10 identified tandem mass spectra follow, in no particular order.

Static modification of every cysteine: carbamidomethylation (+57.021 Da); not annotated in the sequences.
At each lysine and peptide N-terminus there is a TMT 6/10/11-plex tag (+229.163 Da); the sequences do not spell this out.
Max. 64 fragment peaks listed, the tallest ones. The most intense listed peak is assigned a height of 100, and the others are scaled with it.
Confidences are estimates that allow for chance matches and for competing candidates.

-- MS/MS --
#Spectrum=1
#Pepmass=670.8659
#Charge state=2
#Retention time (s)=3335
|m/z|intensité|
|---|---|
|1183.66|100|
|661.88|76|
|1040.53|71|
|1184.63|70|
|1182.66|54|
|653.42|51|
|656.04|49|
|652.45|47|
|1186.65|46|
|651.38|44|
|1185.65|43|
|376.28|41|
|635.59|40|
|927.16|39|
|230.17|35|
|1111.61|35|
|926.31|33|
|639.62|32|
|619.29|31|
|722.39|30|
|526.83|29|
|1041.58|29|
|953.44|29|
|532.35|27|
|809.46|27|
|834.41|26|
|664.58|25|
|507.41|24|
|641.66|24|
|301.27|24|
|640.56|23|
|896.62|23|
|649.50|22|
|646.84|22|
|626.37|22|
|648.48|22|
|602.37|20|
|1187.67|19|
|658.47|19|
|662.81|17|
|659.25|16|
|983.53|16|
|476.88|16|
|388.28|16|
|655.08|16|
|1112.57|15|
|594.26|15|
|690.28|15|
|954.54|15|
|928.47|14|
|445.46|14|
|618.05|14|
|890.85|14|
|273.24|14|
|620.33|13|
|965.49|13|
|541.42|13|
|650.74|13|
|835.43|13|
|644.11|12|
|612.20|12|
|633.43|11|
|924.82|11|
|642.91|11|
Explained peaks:
mz,ion
376.28,y1 +K
507.41,y2 +M
594.26,y3 +S
651.38,y4 +G
722.39,y5 +A
809.46,y6 +S
896.62,y7 +S
953.44,y8 +G
1040.53,y9 +S
301.27,b1 +A
388.28,b2 +S
532.35,b4 +GS
619.29,b5 +S
690.28,b6 +A
834.41,b8 +GS
965.49,b9 +M
273.24,a1
661.88,prec-H2O^2+
620.33,b5 M+1
835.43,b8 M+1
954.54,y8 M+1
1041.58,y9 M+1
Suggested sequence: ASGSSAGSMK
Est. probability: 0.99
From protein: FERM domain-containing protein 6 (FRMD6, Q96NE9)
Location: 368-377
Taxon: Homo sapiens
Precursor neutral mass: 1339.717 Da
Order taken from the database: none

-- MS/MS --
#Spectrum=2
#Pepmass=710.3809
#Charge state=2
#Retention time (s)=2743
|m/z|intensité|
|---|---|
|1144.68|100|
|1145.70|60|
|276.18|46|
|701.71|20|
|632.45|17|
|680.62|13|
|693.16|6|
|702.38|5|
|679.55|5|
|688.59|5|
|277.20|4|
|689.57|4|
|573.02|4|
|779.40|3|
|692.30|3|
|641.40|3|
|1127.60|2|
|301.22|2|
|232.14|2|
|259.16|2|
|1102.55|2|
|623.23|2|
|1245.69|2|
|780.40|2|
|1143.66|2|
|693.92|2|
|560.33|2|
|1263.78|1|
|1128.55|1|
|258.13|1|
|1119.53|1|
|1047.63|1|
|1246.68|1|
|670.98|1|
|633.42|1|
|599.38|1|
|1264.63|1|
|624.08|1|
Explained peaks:
mz,ion
276.18,y2 +TR
779.40,y6
301.22,b1 +A
641.40,b4 +PSR
1144.68,b8
573.02,b8^2+
1245.69,b9 +T
259.16,y2-NH3
1127.60,b8-NH3
701.71,prec-H2O^2+
780.40,y6 M+1
1128.55,b8-NH3 M+1
1145.70,b8 M+1
1246.68,b9 M+1
Suggested sequence: APSRPYQDTR
Est. probability: 0.90
From protein: Tight junction protein 2 (TJP2, Q9UDY2)
Location: 1145-1154
Taxon: Homo sapiens
Precursor neutral mass: 1418.747 Da
Order taken from the database: P2-R4, P5-D8

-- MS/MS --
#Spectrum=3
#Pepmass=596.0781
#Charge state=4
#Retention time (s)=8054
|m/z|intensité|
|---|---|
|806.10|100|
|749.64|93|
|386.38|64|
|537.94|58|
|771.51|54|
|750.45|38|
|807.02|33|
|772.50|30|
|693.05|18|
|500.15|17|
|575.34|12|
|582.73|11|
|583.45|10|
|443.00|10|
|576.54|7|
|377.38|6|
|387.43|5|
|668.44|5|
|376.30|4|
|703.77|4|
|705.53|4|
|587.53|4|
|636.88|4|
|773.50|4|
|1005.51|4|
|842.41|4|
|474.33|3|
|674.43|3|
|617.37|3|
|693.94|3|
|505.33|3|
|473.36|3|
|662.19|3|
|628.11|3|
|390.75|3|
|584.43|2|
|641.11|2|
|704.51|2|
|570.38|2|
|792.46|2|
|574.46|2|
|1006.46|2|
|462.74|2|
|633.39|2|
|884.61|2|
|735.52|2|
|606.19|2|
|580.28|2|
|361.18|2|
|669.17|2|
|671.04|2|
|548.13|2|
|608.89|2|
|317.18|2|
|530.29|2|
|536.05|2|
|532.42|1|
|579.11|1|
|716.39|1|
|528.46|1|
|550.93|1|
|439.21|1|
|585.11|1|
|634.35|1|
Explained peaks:
mz,ion
474.33,y4
575.34,y5 +T
674.43,y6 +V
771.51,y7 +P
386.38,y7^2+
884.61,y8 +I
443.00,y8^2+
583.45,y11^2+ +PAL
693.05,b10^2+
749.64,b11^2+ +L
806.10,b12^2+ +I
772.50,y7 M+1
Suggested sequence: VEHESFEEPALIPVTLSVR
Est. probability: 0.90
From protein: Nectin-2 (NECTIN2, Q92692)
Location: 240-258
Taxon: Homo sapiens
Precursor neutral mass: 2380.283 Da
Order taken from the database: V1-E8, P9-A10, L16-R19

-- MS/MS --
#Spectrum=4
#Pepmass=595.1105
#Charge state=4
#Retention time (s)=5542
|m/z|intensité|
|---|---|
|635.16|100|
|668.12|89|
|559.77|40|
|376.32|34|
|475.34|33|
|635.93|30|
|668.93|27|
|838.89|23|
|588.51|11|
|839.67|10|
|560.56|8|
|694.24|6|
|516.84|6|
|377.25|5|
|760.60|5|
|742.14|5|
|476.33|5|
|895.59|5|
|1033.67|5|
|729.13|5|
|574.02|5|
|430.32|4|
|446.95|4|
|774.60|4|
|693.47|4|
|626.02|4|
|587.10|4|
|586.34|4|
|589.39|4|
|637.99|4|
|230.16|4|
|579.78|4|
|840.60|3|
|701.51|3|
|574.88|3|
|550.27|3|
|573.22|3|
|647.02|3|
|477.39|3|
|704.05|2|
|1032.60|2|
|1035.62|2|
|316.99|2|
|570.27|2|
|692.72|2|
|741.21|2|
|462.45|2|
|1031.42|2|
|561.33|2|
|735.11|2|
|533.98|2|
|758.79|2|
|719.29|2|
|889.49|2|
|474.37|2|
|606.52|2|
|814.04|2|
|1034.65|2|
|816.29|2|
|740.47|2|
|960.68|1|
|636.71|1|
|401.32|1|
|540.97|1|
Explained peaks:
mz,ion
376.32,y1 +K
475.34,y2 +V
588.51,y3 +L
701.51,y4 +I
774.60,b10^2+
838.89,b11^2+ +E
559.77,b11^3+
895.59,b12^2+ +I
635.16,b13^3+ +L
668.12,b14^3+ +V
377.25,y1 M+1
476.33,y2 M+1
589.39,y3 M+1
Suggested sequence: KHPAPPPSNYEILVK
Est. probability: 0.99
From protein: Exosome complex exonuclease RRP44 (DIS3, Q9Y2L1)
Location: 690-704
Taxon: Homo sapiens
Precursor neutral mass: 2376.413 Da
Order taken from the database: K1-Y10

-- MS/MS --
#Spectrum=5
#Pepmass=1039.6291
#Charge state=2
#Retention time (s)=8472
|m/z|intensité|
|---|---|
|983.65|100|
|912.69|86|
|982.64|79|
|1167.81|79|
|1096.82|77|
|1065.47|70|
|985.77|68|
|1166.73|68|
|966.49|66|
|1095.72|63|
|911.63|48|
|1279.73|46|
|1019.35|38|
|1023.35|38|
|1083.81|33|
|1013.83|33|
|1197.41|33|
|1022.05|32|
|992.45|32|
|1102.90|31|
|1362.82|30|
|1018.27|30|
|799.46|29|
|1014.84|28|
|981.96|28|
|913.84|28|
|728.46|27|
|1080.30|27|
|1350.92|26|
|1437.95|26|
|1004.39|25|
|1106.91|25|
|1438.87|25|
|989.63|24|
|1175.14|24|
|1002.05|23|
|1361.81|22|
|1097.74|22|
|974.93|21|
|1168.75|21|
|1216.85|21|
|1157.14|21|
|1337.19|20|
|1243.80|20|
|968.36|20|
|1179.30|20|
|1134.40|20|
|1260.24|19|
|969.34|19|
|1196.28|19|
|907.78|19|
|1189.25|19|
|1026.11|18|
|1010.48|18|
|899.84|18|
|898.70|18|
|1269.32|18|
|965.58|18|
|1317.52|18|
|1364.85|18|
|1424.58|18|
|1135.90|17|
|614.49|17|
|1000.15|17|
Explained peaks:
mz,ion
614.49,y5
911.63,y8 +PAE
982.64,y9 +A
1095.72,y10 +L
1166.73,y11 +A
1279.73,y12 +L
1350.92,y13 +A
1437.95,y14 +S
728.46,b5
799.46,b6 +A
912.69,b7 +L
983.65,b8 +A
1096.82,b9 +L
1167.81,b10 +A
965.58,b8-H2O or y9-NH3
913.84,b7 M+1
1097.74,b9 M+1
1168.75,b10 M+1
1438.87,y14 M+1
Suggested sequence: GLQLSALALAPAEVQVLR
Est. probability: 0.90
From protein: Metal transporter CNNM3 (CNNM3, Q8NE01)
Location: 153-170
Taxon: Homo sapiens
Precursor neutral mass: 2077.244 Da
Order taken from the database: G1-L4, P11-E13, V14-R18

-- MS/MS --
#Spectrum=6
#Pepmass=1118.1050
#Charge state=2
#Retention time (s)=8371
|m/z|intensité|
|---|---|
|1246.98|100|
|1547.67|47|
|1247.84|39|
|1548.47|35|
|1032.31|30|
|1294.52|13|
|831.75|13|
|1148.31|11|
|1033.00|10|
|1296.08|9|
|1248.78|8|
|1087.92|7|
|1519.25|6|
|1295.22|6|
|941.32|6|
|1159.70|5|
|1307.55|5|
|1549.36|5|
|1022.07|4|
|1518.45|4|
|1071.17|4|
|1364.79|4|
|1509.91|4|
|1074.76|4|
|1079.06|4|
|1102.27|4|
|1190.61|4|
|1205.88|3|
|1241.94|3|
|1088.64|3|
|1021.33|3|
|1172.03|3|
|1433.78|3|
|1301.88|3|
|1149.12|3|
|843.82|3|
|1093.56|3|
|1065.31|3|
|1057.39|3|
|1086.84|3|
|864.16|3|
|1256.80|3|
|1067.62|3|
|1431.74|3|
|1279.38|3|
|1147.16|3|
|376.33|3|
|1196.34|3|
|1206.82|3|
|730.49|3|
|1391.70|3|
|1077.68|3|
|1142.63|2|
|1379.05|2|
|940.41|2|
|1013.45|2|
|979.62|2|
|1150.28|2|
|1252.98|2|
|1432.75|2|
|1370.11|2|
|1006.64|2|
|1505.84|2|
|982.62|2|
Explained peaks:
mz,ion
376.33,y1 +K
979.62,y6
1505.84,y10
730.49,b5
1256.80,b9
1547.67,b11 +CM
Suggested sequence: LGSQDLLNWCMQIAK
Est. probability: 0.90
From protein: Receptor tyrosine-protein kinase erbB-2 (ERBB2, P04626)
Location: 817-831
Taxon: Homo sapiens
Precursor neutral mass: 2234.195 Da
Order taken from the database: L1-D5, L6-W9, C10-M11, Q12-A14

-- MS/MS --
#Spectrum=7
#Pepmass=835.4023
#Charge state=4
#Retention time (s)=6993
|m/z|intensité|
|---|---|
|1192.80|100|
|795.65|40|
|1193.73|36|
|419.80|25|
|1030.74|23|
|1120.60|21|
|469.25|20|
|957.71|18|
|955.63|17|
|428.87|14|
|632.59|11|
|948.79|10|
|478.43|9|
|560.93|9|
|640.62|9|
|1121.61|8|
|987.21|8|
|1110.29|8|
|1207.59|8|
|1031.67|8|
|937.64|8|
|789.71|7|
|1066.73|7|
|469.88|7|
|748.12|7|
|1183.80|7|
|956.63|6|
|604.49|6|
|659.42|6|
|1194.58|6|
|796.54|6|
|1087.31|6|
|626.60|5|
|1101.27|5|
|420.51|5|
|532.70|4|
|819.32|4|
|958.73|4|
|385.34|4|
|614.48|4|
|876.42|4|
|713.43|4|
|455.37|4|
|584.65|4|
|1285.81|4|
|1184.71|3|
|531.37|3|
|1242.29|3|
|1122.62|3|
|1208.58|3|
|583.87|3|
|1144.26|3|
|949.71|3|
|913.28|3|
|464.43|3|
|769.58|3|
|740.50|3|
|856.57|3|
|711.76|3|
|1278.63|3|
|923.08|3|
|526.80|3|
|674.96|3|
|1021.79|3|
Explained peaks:
mz,ion
659.42,y5
819.32,y6 +C
876.42,y7 +G
1120.60,y9 +PF
560.93,y9^2+
1207.59,y10 +S
1278.63,y11 +A
923.08,y16^2+
987.21,y18^2+ +GA
1030.74,y19^2+ +S
1087.31,y20^2+ +I
1144.26,y21^2+ +N
1192.80,y22^2+ +P
795.65,y22^3+
1242.29,y23^2+ +V
1285.81,y24^2+ +S
531.37,b3 +TLS
632.59,b4 +T
769.58,b5 +H
856.57,b6 +S
428.87,b6^2+
955.63,b7 +V
478.43,b7^2+
640.62,b10^2+ +PNI
957.71,b17^2+
1066.73,b19^2+ +FA
1110.29,b20^2+ +S
614.48,b4-H2O
419.80,b6-H2O^2+
937.64,b7-H2O
948.79,b17-H2O^2+
956.63,b7 M+1
1121.61,y9 M+1
1208.58,y10 M+1
Suggested sequence: TLSTHSVPNISGATCSAFASPFGCPYSHR
Est. probability: 0.99
From protein: Protein ITPRID2 (ITPRID2, P28290)
Location: 864-892
Taxon: Homo sapiens
Precursor neutral mass: 3337.580 Da
Order taken from the database: T1-S3, G12-A13, T14-A17, P21-F22, P25-R29

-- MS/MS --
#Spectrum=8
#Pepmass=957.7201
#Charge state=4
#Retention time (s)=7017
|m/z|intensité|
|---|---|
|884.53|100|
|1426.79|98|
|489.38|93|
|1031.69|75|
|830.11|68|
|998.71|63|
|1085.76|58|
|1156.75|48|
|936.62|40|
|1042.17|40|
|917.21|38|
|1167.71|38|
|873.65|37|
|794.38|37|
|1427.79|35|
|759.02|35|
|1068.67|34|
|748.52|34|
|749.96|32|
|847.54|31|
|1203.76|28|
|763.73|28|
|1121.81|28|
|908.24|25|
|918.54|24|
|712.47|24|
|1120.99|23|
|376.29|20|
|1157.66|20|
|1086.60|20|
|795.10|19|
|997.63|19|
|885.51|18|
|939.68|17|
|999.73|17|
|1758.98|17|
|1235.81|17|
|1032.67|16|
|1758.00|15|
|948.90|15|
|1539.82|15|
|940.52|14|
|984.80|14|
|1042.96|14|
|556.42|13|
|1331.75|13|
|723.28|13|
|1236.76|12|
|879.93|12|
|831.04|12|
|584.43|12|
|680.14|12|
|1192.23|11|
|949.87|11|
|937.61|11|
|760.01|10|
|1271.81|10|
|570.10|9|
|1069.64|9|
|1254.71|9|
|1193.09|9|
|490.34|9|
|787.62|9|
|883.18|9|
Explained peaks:
mz,ion
998.71,y19^2+
1042.17,y20^2+ +S
1120.99,y22^2+ +AS
1156.75,y23^2+ +A
1192.23,y24^2+ +A
1235.81,y25^2+ +S
680.14,b13^2+
723.28,b14^2+ +S
759.02,b15^2+ +A
794.38,b16^2+ +A
830.11,b17^2+ +A
873.65,b18^2+ +S
908.24,b19-H2O^2+
556.42,b3-H2O or b10-H2O^2+
917.21,b19^2+ or y7
1085.76,y21^2+ or y35^3+
Suggested sequence: RSTAPSAAASASASAAASSPAGGGAEALELLEHCGVCR
Est. probability: 0.90
From protein: Transcription intermediary factor 1-beta (TRIM28, Q13263)
Location: 32-69
Taxon: Homo sapiens
Precursor neutral mass: 3826.851 Da
Order taken from the database: R1-A13, P20-R38

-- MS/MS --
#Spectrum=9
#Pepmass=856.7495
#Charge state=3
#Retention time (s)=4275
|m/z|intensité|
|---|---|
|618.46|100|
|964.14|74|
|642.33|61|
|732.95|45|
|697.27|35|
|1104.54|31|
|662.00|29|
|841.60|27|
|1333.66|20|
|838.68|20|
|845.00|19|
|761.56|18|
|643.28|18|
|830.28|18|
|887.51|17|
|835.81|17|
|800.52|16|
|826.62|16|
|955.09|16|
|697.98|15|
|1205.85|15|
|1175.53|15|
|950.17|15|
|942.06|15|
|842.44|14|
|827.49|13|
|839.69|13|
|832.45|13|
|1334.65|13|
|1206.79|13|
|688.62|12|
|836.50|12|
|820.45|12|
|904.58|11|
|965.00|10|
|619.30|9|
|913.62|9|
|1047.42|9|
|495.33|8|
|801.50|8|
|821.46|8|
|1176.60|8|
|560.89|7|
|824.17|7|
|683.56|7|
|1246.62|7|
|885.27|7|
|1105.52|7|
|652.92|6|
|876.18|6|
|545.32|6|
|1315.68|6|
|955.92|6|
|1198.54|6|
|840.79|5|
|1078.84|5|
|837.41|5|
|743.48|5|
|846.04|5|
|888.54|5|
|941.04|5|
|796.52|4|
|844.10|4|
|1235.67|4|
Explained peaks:
mz,ion
545.32,y4
642.33,y5 +P
743.48,y6 +T
800.52,y7 +G
887.51,y8 +S
1047.42,y9 +C
1104.54,y10 +G
1175.53,y11 +A
1246.62,y12 +A
1333.66,y13 +S
495.33,b6^2+
560.89,b7^2+ +M
1235.67,b8 +D
618.46,b8^2+
662.00,b9^2+ +S
697.27,b10^2+ +A
732.95,b11^2+ +A
841.60,b13^2+ +GC
913.62,b15^2+ +SG
964.14,b16^2+ +T
1315.68,y13-H2O
683.56,b3-H2O
688.62,b10-H2O^2+
832.45,b13-H2O^2+
904.58,b15-H2O^2+
955.09,b16-H2O^2+
761.56,b12^2+ or y20^3+
643.28,y5 M+1
801.50,y7 M+1
888.54,y8 M+1
1105.52,y10 M+1
1176.60,y11 M+1
1334.65,y13 M+1
Suggested sequence: GKGNSSMDSAAGCSGTPPICR
Est. probability: 0.99
From protein: Neurofibromin (NF1, P21359)
Location: 661-681
Taxon: Homo sapiens
Precursor neutral mass: 2567.227 Da
Order taken from the database: G1-S6, P18-R21

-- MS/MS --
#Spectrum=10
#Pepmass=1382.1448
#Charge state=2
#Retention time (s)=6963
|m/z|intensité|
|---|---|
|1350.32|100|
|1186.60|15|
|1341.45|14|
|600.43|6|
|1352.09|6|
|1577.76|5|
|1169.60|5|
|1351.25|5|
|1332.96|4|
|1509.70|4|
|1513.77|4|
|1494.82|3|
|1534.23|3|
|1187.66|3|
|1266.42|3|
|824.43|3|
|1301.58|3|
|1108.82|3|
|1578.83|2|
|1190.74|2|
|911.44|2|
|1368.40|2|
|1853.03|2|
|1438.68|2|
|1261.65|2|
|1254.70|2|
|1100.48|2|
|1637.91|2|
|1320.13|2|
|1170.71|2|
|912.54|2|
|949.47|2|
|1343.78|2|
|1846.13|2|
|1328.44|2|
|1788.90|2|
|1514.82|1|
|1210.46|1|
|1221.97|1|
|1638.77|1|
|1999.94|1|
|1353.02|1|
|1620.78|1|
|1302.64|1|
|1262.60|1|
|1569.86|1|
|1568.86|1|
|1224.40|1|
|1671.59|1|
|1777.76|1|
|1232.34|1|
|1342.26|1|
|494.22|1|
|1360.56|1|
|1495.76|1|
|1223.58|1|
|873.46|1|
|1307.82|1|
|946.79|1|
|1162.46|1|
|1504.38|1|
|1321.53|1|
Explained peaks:
mz,ion
824.43,y8
911.44,y9 +S
1186.60,y11 +QF
1301.58,y12 +D
1438.68,y13 +H
1509.70,y14 +A
1577.76,b12
1853.03,b14 +QF
1169.60,y11-NH3
1170.71,y11-NH3 M+1
1187.66,y11 M+1
1302.64,y12 M+1
1578.83,b12 M+1
Suggested sequence: AM(+15.99)TDTFTLQAHDQFSPFSSSSGR
Est. probability: 0.90
From protein: Methylcrotonoyl-CoA carboxylase subunit alpha, mitochondrial (MCCC1, Q96RQ3)
Location: 521-543
Taxon: Homo sapiens
Precursor neutral mass: 2762.275 Da
Order taken from the database: A1-Q9, Q13-F14, P16-R23

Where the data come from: Organism: Homo sapiens. Proximity-labeling proteomics compared the interaction partners of the closely related G protein subunits Gαi1 and Gαi2 to explain why Gαi1 engages targets such as PDZ-RhoGEF more strongly. Labeled proteins were digested on bead, multiplexed with TMT 11-plex and fractionated, so each run mixes all conditions. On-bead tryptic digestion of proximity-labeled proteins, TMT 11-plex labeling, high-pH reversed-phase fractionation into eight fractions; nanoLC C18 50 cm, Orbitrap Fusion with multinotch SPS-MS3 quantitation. Enzyme used for proteolysis: trypsin. Peptides were fragmented with CID and the spectra were recorded on Orbitrap Fusion. The fragment scans are low resolution (about ±0.5 m/z).